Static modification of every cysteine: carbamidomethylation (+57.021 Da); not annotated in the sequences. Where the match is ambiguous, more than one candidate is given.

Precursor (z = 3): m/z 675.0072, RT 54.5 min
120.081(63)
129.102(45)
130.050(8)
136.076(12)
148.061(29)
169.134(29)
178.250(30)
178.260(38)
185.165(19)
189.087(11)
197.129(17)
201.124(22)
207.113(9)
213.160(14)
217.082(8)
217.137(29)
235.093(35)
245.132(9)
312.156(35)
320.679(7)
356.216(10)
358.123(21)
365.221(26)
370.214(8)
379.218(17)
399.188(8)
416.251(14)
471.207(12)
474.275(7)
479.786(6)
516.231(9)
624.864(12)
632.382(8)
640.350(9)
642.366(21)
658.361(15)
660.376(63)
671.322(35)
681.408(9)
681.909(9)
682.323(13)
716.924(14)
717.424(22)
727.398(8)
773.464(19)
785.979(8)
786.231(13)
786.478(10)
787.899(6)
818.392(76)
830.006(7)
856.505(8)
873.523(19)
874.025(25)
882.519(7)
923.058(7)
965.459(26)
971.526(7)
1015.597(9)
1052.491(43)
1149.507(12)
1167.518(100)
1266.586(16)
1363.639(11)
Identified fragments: nothing assigned
Leading candidate: no peptide assigned
Precursor neutral mass: 2022.000 Da

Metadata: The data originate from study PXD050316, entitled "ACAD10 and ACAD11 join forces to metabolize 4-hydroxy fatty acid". Sampled organism(s): Homo sapiens. Sample conditions: material: cell lysate affinity pull-down; extract: anti-HA pull-down. The protein sample was treated with Glu-C for digestion. Setup: Orbitrap Fusion Lumos, HCD.